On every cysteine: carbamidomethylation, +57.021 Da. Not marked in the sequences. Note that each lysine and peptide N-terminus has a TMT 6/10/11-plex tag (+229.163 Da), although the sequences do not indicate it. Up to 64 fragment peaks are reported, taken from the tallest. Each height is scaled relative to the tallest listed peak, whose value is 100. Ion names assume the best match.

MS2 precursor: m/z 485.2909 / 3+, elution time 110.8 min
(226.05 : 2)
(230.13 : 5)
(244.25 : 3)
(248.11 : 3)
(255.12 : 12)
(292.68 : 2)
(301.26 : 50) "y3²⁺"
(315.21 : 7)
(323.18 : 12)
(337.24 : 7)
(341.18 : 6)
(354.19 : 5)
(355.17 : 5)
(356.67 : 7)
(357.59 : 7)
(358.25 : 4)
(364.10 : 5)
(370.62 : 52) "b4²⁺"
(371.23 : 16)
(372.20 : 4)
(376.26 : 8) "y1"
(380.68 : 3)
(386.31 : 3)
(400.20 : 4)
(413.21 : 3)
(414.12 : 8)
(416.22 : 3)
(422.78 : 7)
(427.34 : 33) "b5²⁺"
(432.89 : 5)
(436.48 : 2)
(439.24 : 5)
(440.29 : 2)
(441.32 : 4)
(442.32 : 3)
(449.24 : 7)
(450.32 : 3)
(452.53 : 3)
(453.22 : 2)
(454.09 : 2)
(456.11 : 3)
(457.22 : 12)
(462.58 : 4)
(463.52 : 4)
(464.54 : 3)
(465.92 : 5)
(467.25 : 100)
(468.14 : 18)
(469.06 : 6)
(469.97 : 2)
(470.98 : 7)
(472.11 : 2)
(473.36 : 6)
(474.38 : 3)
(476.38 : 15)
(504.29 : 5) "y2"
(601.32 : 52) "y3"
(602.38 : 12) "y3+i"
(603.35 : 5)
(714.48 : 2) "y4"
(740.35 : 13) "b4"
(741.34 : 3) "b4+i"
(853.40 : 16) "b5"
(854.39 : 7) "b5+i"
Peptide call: MELHIPQK - 90%
Modifications: only the fixed ones
Formula: C60[13C]8H114N14[15N]2O16S
Calculated monoisotopic mass: 1452.8529 Da
Explained intensity: 40%
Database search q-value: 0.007
Taxon: Mus musculus

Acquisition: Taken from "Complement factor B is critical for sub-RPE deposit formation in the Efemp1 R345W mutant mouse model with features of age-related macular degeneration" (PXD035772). Sample from Mus musculus. enzyme=trypsin. The instrument was Orbitrap Fusion Lumos, and the fragmentation method was CID. Fragment tolerance: 0.5 m/z.